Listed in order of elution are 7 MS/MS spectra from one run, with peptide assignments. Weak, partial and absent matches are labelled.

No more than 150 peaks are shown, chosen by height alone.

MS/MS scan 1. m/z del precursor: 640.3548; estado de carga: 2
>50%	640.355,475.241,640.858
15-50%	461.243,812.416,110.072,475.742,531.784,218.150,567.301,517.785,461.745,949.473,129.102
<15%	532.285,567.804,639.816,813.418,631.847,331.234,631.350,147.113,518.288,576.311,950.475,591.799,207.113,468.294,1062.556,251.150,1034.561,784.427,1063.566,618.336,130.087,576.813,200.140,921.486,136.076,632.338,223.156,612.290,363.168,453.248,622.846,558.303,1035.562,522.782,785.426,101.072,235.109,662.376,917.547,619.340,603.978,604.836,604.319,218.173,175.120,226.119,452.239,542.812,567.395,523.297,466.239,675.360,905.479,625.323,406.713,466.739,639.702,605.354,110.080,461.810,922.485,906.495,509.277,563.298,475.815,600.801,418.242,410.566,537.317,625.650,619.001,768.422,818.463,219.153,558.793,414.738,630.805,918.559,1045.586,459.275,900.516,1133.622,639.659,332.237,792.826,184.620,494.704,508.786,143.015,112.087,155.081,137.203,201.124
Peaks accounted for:
- 147.113: y1
- 218.150: y2
- 331.234: y3
- 468.294: y4
- 605.354: y5
- 662.376: y6
- 917.547: y8
- 459.275: y8^2
- 523.297: y9^2
- 604.836: y10^2
- 235.109: b2
- 363.168: b3
- 618.336: b5
- 675.360: b6
- 812.416: b7
- 406.713: b7^2
- 949.473: b8
- 475.241: b8^2
- 1062.556: b9
- 531.784: b9^2
- 567.301: b10^2
- 129.102: y1-18
- 130.087: y1-17
- 200.140: y2-18
- 201.124: y2-17
- 900.516: y8-17
- 466.239: b8-18^2
- 522.782: b9-18^2
- 558.303: b10-18^2
- 558.793: b10-17^2
- 207.113: a2
- 784.427: a7
- 921.486: a8
- 1034.561: a9
- 631.350: precursor-18^2
- 631.847: precursor-17^2
- 640.355: precursor^2
- 223.156: internal HI-28
- 251.150: internal HI
- 101.072: Imm-Q
- 110.072: Imm-H
- 112.087: Imm-R-17
- 136.076: Imm-Y
- 219.153: y2 M+1
- 332.237: y3 M+1
- 466.739: b8-18^2 M+1
- 475.742: b8^2 M+1
- 532.285: b9^2 M+1
- 567.804: b10^2 M+1
- 619.340: b5 M+1
- 640.858: precursor^2 M+1
- 785.426: a7 M+1
- 813.418: b7 M+1
- 918.559: y8 M+1
- 922.485: a8 M+1
- 950.475: b8 M+1
- 1035.562: a9 M+1
- 1063.566: b9 M+1
Leading candidate: AYQVRGHHIAK
Confidence in the match: 99%
Precursor error: +0.4 ppm
Bond coverage: 9 of 10

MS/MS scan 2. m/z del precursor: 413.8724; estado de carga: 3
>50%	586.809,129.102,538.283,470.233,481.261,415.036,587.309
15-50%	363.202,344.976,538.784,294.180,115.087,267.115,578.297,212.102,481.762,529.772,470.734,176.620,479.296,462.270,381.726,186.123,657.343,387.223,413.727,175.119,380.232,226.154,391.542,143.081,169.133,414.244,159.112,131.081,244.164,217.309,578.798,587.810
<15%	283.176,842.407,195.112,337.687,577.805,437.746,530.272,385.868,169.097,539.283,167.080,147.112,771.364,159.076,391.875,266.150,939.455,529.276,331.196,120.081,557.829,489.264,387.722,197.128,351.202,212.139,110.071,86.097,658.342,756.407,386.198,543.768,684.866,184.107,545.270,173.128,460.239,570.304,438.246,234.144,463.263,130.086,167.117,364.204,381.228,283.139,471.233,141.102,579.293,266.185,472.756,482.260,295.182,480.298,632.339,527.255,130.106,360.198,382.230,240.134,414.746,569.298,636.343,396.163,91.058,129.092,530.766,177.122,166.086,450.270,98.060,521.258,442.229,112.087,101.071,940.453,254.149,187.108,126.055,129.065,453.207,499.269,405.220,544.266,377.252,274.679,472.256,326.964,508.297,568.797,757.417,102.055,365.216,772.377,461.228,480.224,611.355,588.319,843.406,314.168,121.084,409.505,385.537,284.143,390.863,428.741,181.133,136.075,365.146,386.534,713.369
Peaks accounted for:
- 147.112: y1
- 187.108: y3^2
- 713.369: y6
- 842.407: y7
- 159.076: b2
- 527.255: b6
- 129.102: y1-18
- 130.086: y1-17
- 212.102: b3-18
- 131.081: a2
- 102.055: Imm-E
- 130.106: y1-18 M+1
- 843.406: y7 M+1
Leading candidate: TGAPAEWPGPEK
Confidence in the match: 35%
Alternative assignments: something unlisted - 65%
Probable co-eluting peptide: GKPPVPNSTVSARGQR (4+, m/z 413.48): y1 175.119, b2 186.123, b3 283.176, y3 360.198, b4 380.232, b5 479.296

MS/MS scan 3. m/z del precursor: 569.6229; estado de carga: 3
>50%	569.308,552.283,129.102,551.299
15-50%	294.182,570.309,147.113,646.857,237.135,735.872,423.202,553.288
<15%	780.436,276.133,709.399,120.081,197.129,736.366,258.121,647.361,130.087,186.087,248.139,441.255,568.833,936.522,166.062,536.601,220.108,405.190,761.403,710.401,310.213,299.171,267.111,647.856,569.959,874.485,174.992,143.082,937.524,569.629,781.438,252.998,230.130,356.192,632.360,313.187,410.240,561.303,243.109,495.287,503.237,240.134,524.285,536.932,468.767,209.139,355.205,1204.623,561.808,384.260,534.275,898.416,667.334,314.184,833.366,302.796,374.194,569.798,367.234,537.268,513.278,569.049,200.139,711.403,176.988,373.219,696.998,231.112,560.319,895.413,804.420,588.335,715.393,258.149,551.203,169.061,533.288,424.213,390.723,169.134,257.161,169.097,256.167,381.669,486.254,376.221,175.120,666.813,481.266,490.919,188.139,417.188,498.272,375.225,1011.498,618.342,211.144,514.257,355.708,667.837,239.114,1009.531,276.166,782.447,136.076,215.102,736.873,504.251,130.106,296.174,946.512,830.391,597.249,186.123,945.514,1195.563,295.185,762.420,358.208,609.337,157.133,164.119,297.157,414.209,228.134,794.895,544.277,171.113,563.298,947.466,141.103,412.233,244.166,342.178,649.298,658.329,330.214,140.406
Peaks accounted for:
- 147.113: y1
- 375.225: y3
- 632.360: y5
- 761.403: y6
- 874.485: y7
- 945.514: y8
- 1204.623: y10
- 667.334: y11^2
- 735.872: y12^2
- 536.601: y13^3
- 237.135: b2
- 374.194: b3
- 503.237: b4
- 381.669: b6^2
- 833.366: b7
- 417.188: b7^2
- 666.813: b11^2
- 129.102: y1-18
- 130.087: y1-17
- 258.149: y2-18
- 486.254: y4-18
- 658.329: y11-18^2
- 209.139: a2
- 130.106: y1-18 M+1
- 536.932: y13^3 M+1
- 537.268: y13^3 M+2
- 667.837: y11^2 M+1
- 946.512: y8 M+1
Leading candidate: VHHEMQALEKEVEK
Confidence in the match: 99%
Precursor error: +0.7 ppm
Bond coverage: 10 of 13

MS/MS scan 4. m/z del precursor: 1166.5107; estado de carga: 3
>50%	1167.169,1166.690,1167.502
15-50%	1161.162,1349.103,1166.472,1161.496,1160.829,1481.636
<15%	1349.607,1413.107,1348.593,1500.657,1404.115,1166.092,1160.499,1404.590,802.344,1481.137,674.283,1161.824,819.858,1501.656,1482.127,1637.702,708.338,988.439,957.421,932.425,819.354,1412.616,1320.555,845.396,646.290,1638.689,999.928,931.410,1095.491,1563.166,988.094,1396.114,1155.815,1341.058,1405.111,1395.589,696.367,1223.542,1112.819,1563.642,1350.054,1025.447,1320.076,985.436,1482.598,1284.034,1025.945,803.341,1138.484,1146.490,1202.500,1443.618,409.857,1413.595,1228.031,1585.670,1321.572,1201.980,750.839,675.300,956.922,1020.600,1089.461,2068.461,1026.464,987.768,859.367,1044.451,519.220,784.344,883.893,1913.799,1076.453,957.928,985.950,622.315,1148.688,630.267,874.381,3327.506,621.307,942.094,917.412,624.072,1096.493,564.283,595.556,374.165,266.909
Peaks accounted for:
- 564.283: y5
- 621.307: y6
- 708.338: y7
- 845.396: y8
- 932.425: y9
- 1095.491: y10
- 1223.542: y11
- 1443.618: y13
- 1500.657: y14
- 750.839: y14^2
- 1637.702: y15
- 819.354: y15^2
- 956.922: y17^2
- 1025.447: y18^2
- 1320.076: y23^2
- 1348.593: y24^2
- 1412.616: y25^2
- 1481.137: y26^2
- 374.165: b4
- 674.283: b6
- 802.344: b7
- 859.367: b8
- 1044.451: b10
- 1320.555: b12
- 1585.670: b14
- 1395.589: b24^2
- 874.381: y16-18^2
- 1404.115: y25-17^2
- 519.220: b5-18
- 784.344: b7-18
- 646.290: a6
- 1160.499: precursor-18^3
- 803.341: b7 M+1
- 819.858: y15^2 M+1
- 1025.945: y18^2 M+1
- 1096.493: y10 M+1
- 1160.829: precursor-18^3 M+1
- 1161.162: precursor-18^3 M+2
- 1161.496: precursor-18^3 M+3
- 1349.103: y24^2 M+1
- 1349.607: y24^2 M+2
- 1413.107: y25^2 M+1
- 1481.636: y26^2 M+1
- 1482.127: y26^2 M+2
- 1501.656: y14 M+1
Leading candidate: GSQTYHQGGQFEQHFQHGGYQYSHSGFGQGR
Confidence in the match: 99%
Precursor error: -0.1 ppm
Bond coverage: 19 of 30

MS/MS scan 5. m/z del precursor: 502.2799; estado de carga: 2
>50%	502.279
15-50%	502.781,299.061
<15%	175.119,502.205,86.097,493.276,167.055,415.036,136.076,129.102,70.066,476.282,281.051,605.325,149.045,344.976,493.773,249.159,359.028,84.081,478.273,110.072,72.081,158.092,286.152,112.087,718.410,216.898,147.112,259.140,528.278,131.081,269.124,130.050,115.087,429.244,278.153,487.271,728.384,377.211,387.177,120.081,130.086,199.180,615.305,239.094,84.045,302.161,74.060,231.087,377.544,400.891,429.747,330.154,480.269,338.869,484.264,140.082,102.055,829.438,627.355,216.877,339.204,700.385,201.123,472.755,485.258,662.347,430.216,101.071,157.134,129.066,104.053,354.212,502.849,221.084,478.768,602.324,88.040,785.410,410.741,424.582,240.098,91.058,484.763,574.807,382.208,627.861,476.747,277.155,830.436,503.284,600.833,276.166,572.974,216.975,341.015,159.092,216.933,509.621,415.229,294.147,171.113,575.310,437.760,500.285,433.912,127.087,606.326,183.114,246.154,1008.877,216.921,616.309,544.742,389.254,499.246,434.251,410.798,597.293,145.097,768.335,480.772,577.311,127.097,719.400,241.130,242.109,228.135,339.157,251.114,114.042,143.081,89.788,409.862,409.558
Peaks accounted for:
- 175.119: y1
- 276.166: y2
- 389.254: y3
- 476.282: y4
- 605.325: y5
- 718.410: y6
- 437.760: y7^2
- 130.050: b1
- 286.152: b2
- 528.278: b4
- 615.305: b5
- 728.384: b6
- 829.438: b7
- 415.229: b7^2
- 158.092: y1-17
- 259.140: y2-17
- 429.244: y7-17^2
- 269.124: b2-17
- 382.208: b3-17
- 597.293: b5-18
- 102.055: a1
- 500.285: a4
- 493.276: precursor-18^2
- 502.279: precursor^2
- 74.060: Imm-T
- 84.045: Imm-E-18
- 86.097: Imm-L/I
- 112.087: Imm-R-17
- 429.747: y7-17^2 M+1
- 493.773: precursor-18^2 M+1
- 502.781: precursor^2 M+1
- 503.284: precursor^2 M+2
- 606.326: y5 M+1
- 616.309: b5 M+1
- 830.436: b7 M+1
Leading candidate: (+42.01)-SRIESLTR
Confidence in the match: 99%
Precursor error: -0.6 ppm
Bond coverage: 7 of 7

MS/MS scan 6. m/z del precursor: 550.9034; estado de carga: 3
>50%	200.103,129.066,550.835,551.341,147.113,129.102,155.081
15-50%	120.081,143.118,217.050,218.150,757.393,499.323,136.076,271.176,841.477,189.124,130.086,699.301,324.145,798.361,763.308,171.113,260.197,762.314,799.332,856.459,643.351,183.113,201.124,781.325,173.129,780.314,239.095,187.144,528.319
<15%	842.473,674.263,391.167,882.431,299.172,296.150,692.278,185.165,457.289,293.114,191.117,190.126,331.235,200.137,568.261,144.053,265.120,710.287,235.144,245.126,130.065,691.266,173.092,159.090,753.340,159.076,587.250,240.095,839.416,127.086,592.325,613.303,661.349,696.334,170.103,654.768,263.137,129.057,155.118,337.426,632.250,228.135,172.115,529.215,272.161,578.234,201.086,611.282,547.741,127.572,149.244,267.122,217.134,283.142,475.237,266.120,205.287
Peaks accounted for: nothing assigned
Leading candidate: unknown

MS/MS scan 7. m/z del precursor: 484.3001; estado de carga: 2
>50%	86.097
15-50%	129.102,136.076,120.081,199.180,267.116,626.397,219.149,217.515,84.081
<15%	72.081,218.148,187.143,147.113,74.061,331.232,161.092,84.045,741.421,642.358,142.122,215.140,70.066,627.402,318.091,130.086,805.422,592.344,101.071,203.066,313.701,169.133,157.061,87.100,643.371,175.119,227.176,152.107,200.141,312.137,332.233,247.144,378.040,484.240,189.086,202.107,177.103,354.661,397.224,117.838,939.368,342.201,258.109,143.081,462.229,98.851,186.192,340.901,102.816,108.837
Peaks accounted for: nothing assigned
Leading candidate: not identified

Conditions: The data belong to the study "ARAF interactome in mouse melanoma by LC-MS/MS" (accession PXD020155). Derived from Mus musculus. Recorded for this sample: strain: NRAS-mutated mouse melanoma cells; material: cultured melanoma cells; medium: HAM F-12 with 10% fetal bovine serum; extract: anti-ARAF immunoprecipitation, on-bead tryptic digest. enzyme=trypsin. The spectra come from Q Exactive HF-X, and fragmentation was by HCD.